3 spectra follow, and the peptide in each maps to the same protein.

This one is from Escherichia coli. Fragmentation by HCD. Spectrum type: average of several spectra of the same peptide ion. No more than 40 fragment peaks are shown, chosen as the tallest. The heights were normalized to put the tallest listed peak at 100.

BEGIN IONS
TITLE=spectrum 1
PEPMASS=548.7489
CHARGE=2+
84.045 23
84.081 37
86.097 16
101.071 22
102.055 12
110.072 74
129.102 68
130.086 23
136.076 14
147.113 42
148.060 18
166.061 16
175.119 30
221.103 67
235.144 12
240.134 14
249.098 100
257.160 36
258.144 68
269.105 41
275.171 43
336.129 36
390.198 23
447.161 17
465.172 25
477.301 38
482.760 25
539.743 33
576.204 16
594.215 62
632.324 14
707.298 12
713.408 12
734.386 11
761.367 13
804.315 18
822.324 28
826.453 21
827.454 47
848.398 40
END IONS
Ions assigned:
147.113  y1 +K
275.171  y2 +Q
390.198  y3 +D
632.324  y5 +EI
761.367  y6 +E
848.398  y7 +S
249.098  b2 +Q[-17.0265]H
336.129  b3 +S
465.172  b4 +E
594.215  b5 +E
707.298  b6 +I
822.324  b7 +D
129.102  y1-H2O
130.086  y1-NH3
257.160  y2-H2O
258.144  y2-NH3
447.161  b4-H2O
576.204  b5-H2O
804.315  b7-H2O
84.045  a1
221.103  a2
539.743  prec-H2O²⁺
84.081  immonium K-NH3
86.097  immonium L/I
101.071  immonium Q
102.055  immonium E
110.072  immonium H
First choice: Q[-17.0265]HSEEIDQK (very strong)

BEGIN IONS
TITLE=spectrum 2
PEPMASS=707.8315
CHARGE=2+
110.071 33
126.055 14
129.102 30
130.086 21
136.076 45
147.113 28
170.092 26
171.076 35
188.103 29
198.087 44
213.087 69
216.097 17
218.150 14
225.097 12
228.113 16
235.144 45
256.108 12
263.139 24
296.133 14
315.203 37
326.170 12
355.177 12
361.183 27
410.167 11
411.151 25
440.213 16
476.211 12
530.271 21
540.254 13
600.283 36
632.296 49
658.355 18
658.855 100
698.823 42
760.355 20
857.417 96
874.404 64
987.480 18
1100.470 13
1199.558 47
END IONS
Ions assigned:
361.183  y3 +RAD
476.211  y4 +D
632.296  y6 +GV
760.355  y7 +Q
874.404  y8 +N
987.480  y9 +I
1199.558  y11 +PD
600.283  y11²⁺
216.097  b2 +QS
198.087  b2-H2O
410.167  b4-H2O
411.151  b4-NH3
188.103  a2
698.823  prec-H2O²⁺
326.170  int. PDI
440.213  int. PDIN
First choice: QSPDINQGVDRAD (very strong)

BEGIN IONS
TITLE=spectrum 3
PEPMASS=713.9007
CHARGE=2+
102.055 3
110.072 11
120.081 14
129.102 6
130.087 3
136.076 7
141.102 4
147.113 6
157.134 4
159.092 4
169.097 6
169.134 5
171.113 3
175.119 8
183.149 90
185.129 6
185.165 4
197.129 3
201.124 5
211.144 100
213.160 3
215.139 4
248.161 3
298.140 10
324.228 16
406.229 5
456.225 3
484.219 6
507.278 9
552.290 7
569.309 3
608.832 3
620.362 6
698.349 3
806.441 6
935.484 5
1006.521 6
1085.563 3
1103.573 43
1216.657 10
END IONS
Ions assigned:
147.113  y1 +K
248.161  y2 +T
406.229  y4 +SA
507.278  y5 +T
620.362  y6 +L
806.441  y7 +W
935.484  y8 +E
1006.521  y9 +A
1103.573  y10 +P
552.290  y10²⁺
1216.657  y11 +L
608.832  y11²⁺
211.144  b2 +PI
324.228  b3 +L
129.102  y1-H2O
130.087  y1-NH3
1085.563  y10-H2O
183.149  a2
141.102  int. PA-CO
169.097  int. PA
197.129  int. LT-H2O
215.139  int. LT
298.140  int. PAE
484.219  int. PAEW
698.349  int. PAEWLT
102.055  immonium E
159.092  immonium W
First choice: PILPAEWLTSATK (very strong)

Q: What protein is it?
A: S-adenosylmethionine synthase (metK, P0A817).

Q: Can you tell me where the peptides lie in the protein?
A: QSPDINQGVDRAD (99-111), QHSEEIDQK (189-197), PILPAEWLTSATK (210-222).

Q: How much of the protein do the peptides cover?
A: 9% of the sequence (35 out of 384 residues).